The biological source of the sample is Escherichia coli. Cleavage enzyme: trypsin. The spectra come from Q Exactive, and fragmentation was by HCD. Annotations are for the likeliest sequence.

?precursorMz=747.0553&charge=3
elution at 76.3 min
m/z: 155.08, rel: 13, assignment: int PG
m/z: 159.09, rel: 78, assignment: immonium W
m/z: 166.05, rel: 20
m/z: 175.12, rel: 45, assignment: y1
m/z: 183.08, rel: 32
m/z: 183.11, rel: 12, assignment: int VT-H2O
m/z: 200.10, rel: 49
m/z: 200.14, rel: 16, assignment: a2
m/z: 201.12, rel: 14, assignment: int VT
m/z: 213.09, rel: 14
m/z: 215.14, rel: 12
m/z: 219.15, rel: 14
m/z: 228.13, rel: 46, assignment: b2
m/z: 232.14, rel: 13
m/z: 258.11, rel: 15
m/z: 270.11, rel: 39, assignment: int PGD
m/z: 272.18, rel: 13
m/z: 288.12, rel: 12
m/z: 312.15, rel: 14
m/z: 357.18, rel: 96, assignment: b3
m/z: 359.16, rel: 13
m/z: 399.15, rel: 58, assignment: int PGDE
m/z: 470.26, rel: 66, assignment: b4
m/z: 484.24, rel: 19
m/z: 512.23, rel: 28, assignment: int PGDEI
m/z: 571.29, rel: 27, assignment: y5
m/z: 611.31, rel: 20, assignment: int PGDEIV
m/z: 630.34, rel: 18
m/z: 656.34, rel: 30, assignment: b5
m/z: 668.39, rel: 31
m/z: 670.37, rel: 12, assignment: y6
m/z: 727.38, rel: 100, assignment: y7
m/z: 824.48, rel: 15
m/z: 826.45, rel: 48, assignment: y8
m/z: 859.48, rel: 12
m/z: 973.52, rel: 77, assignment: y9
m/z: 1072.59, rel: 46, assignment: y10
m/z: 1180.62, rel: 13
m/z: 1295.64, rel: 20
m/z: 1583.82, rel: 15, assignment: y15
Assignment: [Carbamidomethyl]-IGELWPGDEIVFVGVTSAHR
Posterior probability: 0.75
Alternative assignments: none of these (0.25)
Observed mass: 2238.144 Da